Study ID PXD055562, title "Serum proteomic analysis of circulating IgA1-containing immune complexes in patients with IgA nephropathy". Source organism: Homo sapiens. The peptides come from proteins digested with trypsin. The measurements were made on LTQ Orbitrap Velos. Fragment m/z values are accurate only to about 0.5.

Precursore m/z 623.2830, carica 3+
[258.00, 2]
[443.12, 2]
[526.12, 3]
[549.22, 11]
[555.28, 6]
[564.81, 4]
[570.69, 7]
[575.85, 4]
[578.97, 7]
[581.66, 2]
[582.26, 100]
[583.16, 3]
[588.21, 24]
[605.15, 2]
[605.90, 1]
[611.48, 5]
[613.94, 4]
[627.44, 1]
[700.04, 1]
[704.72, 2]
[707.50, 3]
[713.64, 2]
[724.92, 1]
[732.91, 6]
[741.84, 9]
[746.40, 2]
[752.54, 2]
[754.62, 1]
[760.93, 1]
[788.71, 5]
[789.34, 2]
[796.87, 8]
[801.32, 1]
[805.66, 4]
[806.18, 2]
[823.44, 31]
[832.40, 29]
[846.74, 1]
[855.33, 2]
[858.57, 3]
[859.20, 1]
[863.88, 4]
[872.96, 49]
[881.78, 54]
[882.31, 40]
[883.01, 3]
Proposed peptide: SAVQGPPERDLCGCYSVS
Assignment confidence: very high
Lower-ranked matches: n/a
Mods: none
Molecular formula: C77H122N22O28S2
Explained intensity: 42%
Observed mass: 1866.827 Da
Specificity: one end was not made by the enzyme
Residues whose order the peaks leave open: S1-A2, V3-Q4, P6-L11, C12-C14, Y15-S16
Peak annotations: 575.85 = b11^2 | 707.50 = b14^2 | 713.64 = y13^2 | 741.84 = y14^2 | 796.87 = y15-18^2 | 823.44 = b16-18^2 | 832.40 = b16^2 | 855.33 = y16^2 | 872.96 = b17-18^2 | 881.78 = b17^2